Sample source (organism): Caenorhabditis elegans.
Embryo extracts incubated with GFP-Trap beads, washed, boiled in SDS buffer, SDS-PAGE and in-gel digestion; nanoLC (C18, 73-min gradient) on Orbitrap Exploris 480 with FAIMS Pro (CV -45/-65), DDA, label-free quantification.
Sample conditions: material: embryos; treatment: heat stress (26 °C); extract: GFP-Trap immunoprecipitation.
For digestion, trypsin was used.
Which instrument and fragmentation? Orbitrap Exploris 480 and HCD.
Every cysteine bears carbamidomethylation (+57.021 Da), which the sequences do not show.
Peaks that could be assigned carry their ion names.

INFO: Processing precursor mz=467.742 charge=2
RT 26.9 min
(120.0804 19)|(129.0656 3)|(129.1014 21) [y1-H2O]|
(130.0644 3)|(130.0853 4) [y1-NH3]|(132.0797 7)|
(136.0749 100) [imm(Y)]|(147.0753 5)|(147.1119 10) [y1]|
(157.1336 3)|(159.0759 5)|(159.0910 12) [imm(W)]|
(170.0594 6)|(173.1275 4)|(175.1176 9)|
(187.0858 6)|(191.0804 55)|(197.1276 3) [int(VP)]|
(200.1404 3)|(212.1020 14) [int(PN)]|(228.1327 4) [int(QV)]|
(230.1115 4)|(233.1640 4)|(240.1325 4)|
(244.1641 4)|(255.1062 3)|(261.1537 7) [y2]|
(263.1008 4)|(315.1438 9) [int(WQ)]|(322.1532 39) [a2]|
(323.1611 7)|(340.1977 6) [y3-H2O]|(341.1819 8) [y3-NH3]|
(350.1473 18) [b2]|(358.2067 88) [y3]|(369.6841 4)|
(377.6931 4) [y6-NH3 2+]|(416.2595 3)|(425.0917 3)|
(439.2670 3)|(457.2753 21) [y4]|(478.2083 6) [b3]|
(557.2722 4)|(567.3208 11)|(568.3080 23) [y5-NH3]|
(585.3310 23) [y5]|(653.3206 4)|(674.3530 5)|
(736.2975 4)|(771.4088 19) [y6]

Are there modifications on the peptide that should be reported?
No, nothing to report.

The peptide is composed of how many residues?
Residue count: 7.

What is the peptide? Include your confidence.
YWQVPNK
Confidence: 0.99
Lower-ranked matches: none found

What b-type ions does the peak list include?
b2 and b3.

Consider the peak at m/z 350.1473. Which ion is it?
Ion b2 is the peak at m/z 350.1473: the first 2 residues (YW), charge 1+.